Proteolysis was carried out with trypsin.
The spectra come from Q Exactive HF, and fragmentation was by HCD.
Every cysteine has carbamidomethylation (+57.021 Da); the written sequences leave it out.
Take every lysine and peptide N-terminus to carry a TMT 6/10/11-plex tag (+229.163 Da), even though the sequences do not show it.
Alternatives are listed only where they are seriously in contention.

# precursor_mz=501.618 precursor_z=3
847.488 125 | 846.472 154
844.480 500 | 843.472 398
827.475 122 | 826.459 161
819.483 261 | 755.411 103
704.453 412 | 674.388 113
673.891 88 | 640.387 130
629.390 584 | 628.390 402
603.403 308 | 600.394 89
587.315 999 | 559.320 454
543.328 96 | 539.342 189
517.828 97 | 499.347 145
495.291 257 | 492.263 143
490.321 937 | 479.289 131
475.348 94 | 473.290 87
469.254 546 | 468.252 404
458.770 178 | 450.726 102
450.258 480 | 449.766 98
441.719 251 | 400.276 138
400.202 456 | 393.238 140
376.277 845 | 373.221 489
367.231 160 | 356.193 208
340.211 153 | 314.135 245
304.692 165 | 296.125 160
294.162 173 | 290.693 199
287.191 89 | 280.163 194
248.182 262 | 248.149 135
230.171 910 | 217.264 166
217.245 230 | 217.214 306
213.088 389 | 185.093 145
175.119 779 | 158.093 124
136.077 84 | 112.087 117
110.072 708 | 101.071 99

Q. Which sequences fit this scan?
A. YGHPDTLNK
Conf.: 0.99

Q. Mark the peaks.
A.
376.277  y1
490.321  y2
603.403  y3
704.453  y4
819.483  y5
458.770  y6++
393.238  b1
450.258  b2
587.315  b3
294.162  b3++
400.202  b5++
450.726  b6++
473.290  y2-NH3
449.766  y6-H2O++
441.719  b6-H2O++
559.320  a3
296.125  internal-PDT-H2O
314.135  internal-PDT
110.072  immonium H
136.077  immonium Y
230.171  whole tag

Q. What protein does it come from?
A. Protein S100-A9 (S100a9, P50116), residues 27 to 35.

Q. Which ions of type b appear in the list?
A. b1, b2, b3, b5 and b6.